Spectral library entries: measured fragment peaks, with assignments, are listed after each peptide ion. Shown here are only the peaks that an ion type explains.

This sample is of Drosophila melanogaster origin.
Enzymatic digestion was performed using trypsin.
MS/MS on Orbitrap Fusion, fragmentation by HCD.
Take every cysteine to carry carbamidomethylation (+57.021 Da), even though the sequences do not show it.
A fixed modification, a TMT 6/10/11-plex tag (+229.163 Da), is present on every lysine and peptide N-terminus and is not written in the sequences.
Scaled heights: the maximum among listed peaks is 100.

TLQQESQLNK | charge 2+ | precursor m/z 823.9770
230.170 (100) [intact tag]
444.301 (33) [b2]
331.217 (32) [b1]
572.360 (25) [b3]
1044.553 (23) [b7]
490.319 (22) [y2]
815.466 (21) [parent-NH3^2]
829.460 (19) [b5]
818.492 (19) [y5]
947.537 (18) [y6]
603.402 (16) [y3]
1157.634 (14) [b8]
700.420 (13) [b4]
376.276 (13) [y1]
801.467 (11) [y5-NH3]
1058.568 (10) [y7-NH3]
1271.671 (10) [b9]
1316.739 (9) [y9]
1186.619 (8) [y8-NH3]
1203.656 (8) [y8]
1016.552 (8) [a7]
1026.538 (8) [b7-H2O]
544.364 (7) [a3]
Assignment confidence: confident

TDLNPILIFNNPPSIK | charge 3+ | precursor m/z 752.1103
673.372 (100) [b4]
376.275 (57) [y1]
673.444 (50) [y4]
770.497 (46) [y5]
120.081 (42) [imm. F]
230.170 (31) [intact tag]
996.592 (25) [b7]
385.752 (23) [y5^2]
883.510 (21) [b6]
576.391 (17) [y3]
770.431 (14) [b5]
559.331 (11) [b3]
Assignment confidence: confident

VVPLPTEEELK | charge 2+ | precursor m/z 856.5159
329.238 (100) [b1]
230.169 (93) [intact tag]
1074.586 (70) [y7]
428.306 (69) [b2]
1284.722 (55) [y9]
376.275 (44) [y1]
301.242 (36) [a1]
638.442 (22) [b4]
400.311 (21) [a2]
489.358 (16) [y2]
618.403 (12) [y3]
876.487 (12) [y5]
610.449 (11) [a4]
537.797 (8) [y7^2]
525.359 (8) [b3]
586.236 (8) [PTEEE internal]
1383.792 (7) [y10]
211.144 (7) [PL internal]
1187.662 (7) [y8]
747.445 (6) [y4]
858.476 (6) [y5-H2O]
199.108 (5) [PT internal]
171.112 (5) [PT-CO internal]
457.192 (5) [PTEE internal]
181.096 (5) [PT-H2O internal]
197.128 (4) [VP internal]
Assignment confidence: confident

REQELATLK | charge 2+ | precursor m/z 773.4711
764.958 (100) [parent-NH3^2]
230.170 (44) [intact tag]
376.275 (26) [y1]
1142.667 (14) [y8-H2O]
755.389 (11) [b4-NH3]
661.443 (10) [y4]
939.508 (10) [b6-NH3]
1160.673 (10) [y8]
764.466 (10) [parent-H2O^2]
1170.664 (9) [b8]
386.271 (9) [b1]
489.358 (8) [y2]
868.471 (8) [b5-NH3]
1040.556 (7) [b7-NH3]
590.407 (7) [y3]
1031.628 (6) [y7]
956.533 (5) [b6]
1057.584 (5) [b7]
626.344 (5) [b3-NH3]
498.287 (4) [b2-NH3]
903.573 (4) [y6]
928.540 (4) [a6]
643.372 (4) [b3]
515.315 (4) [b2]
1039.571 (3) [b7-H2O]
1029.592 (3) [a7]
1153.631 (3) [b8-NH3]
615.378 (3) [a3]
520.291 (3) [b7-H2O^2]
Assignment confidence: confident